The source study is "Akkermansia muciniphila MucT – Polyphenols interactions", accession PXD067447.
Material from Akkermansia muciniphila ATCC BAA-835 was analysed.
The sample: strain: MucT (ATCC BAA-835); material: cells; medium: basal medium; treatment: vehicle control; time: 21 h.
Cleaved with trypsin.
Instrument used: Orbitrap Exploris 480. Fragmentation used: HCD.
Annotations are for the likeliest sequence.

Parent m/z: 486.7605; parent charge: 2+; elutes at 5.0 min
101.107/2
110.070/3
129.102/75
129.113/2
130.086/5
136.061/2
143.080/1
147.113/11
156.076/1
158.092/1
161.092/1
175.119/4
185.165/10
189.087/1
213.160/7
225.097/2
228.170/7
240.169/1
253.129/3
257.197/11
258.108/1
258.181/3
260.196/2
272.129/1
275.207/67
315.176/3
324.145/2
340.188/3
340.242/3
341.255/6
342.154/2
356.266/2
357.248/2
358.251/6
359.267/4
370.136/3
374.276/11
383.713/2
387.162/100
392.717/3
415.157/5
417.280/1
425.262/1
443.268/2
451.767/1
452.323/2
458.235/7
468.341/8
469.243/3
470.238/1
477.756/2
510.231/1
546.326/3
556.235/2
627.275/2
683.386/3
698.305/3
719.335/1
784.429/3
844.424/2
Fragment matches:
| m/z | ion |
|---|---|
| 147.113 | y1 |
| 275.207 | y2 |
| 417.280 | y4 |
| 546.326 | y5 |
| 683.386 | y6 |
| 784.429 | y7 |
| 392.717 | y7²⁺ |
| 189.087 | b2 |
| 556.235 | b5 |
| 627.275 | b6 |
| 698.305 | b7 |
| 129.102 | y1-H2O |
| 130.086 | y1-NH3 |
| 257.197 | y2-H2O |
| 258.181 | y2-NH3 |
| 383.713 | y7-H2O²⁺ |
| 161.092 | a2 |
| 477.756 | p-H2O²⁺ |
| 101.107 | imm(K) |
| 110.070 | imm(H) |
Peptide: STTHEAAKK
Chance of being right: 99%
Could also be: none found
Modified residues: none
Molecular formula: C40H69N13O15
Mass error: +2.9 ppm
Share of listed intensity explained: 47%
Protein: Phosphoenolpyruvate carboxykinase [GTP] (pckG, B2URF0)
Order taken from the database: S1-T2